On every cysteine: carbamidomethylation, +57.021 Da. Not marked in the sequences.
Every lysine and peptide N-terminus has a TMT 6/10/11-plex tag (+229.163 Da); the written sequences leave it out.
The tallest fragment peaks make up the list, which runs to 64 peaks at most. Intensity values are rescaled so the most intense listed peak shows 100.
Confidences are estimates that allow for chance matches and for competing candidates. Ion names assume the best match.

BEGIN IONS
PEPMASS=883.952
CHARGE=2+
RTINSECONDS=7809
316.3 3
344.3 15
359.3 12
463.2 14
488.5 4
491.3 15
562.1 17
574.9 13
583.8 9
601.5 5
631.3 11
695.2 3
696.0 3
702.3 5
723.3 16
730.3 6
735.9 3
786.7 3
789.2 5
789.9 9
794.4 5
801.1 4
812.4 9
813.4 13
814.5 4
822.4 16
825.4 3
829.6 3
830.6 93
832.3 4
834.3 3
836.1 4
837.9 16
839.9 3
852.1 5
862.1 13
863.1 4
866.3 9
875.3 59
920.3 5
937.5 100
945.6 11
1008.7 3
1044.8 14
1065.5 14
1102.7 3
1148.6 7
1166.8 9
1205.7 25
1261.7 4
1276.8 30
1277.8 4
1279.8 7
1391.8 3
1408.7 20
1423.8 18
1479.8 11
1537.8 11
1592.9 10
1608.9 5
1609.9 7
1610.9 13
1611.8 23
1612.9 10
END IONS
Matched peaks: -
Proposed peptide: unknown

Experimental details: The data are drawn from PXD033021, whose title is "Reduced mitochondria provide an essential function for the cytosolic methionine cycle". Sample origin: Paratrimastix pyriformis. Sample conditions: material: cells; tmt channels: differential centrifugation subcellular fractions (LOPIT). Digestion was done with trypsin. The mass spectrometer used was Orbitrap Fusion, with CID as the fragmentation method. Fragment m/z values are accurate only to about 0.5.